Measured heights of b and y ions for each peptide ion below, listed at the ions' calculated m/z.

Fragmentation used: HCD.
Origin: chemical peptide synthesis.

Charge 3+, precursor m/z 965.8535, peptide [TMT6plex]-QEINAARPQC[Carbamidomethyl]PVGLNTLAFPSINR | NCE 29
175.119 100 y1
358.229 100 b1
487.271 100 b2
506.790 50 b7^2
586.331 100 y5
600.355 50 b3
699.362 50 b10^2
733.399 50 y6
785.435 50 b5
797.422 50 b12^2
804.436 100 y7
825.933 50 b13^2
882.475 50 b14^2
917.520 50 y8
939.496 50 b15^2
990.020 100 b16^2
1046.562 50 b17^2
1082.081 100 b18^2
1132.611 50 y10
1148.603 50 y21^2
1155.615 100 b19^2
1205.145 100 y22^2
1269.666 100 y23^2
1302.716 100 y12
1361.221 50 b23^2
1498.838 100 y14

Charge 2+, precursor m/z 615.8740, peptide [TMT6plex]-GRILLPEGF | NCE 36
166.086 35 y1
223.108 27 y2
287.192 3 b1
335.234 31 b4^2
352.150 8 y3
391.776 48 b5^2
440.303 39 b6^2
443.293 14 b2
449.203 81 y4
504.824 100 b7^2
533.335 43 b8^2
556.377 8 b3
562.287 10 y5
669.461 42 b4
782.545 69 b5
1008.640 18 b7
1065.662 8 b8

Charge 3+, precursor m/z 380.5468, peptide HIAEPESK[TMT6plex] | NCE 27
232.158 9 y2^2
251.150 22 b2
322.187 17 b3
345.205 7 y4^2
376.276 38 y1
451.230 98 b4
463.308 100 y2
548.283 7 b5
592.350 10 y3
677.325 5 b6